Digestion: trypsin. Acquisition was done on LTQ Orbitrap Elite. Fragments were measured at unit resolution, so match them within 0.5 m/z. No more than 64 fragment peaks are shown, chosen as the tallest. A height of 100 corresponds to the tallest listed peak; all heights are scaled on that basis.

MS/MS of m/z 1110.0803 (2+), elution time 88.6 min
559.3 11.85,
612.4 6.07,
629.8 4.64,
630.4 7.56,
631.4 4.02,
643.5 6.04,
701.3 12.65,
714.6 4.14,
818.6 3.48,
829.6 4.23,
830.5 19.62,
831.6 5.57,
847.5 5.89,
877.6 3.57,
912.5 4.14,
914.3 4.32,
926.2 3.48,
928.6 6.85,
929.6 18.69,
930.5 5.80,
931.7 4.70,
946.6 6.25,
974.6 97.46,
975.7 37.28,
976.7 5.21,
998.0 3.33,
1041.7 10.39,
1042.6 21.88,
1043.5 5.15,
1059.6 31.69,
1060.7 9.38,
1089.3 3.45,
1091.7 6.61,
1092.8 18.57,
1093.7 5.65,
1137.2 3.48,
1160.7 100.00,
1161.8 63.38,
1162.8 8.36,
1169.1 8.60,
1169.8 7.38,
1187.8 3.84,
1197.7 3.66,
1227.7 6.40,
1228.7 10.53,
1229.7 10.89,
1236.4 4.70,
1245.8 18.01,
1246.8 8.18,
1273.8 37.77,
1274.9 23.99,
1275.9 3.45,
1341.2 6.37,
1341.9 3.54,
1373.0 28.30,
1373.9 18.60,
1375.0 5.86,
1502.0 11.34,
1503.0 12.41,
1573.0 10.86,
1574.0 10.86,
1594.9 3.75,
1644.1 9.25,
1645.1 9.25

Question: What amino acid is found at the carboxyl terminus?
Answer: R (arginine).

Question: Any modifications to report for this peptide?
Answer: No, nothing to report.

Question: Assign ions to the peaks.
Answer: 559.3 (b_5-17); 630.4 (b_6-17); 631.4 (b_6-17 iso1); 643.5 (y_5); 701.3 (b_7-17); 714.6 (y_6); 830.5 (b_8-17); 831.6 (b_8-17 iso1); 847.5 (b_8); 877.6 (y_7); 928.6 (b_9-18); 929.6 (b_9-17); 930.5 (b_9-17 iso1); 946.6 (b_9); 974.6 (y_8); 975.7 (y_8 iso1); 1041.7 (b_10-18); 1042.6 (b_10-17); 1043.5 (b_10-17 iso1); 1059.6 (b_10); 1060.7 (b_10 iso1); 1160.7 (y_9); 1161.8 (y_9 iso1); 1227.7 (b_11-18); 1228.7 (b_11-17); 1245.8 (b_11); 1246.8 (b_11 iso1); 1273.8 (y_10); 1274.9 (y_10 iso1); 1373.0 (y_11); 1373.9 (y_11 iso1); 1502.0 (y_12); 1503.0 (y_12 iso1); 1573.0 (y_13); 1574.0 (y_13 iso1); 1644.1 (y_14); 1645.1 (y_14 iso1)

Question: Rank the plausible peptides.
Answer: QFGNEAAEVIWPYALLLER
Estimated probability: 99%

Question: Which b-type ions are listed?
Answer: b8, b9, b10 and b11.

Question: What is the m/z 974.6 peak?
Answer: Ion: y_8. m/z: 974.6. Corresponds to the last 8 residues (PYALLLER), charge 1+.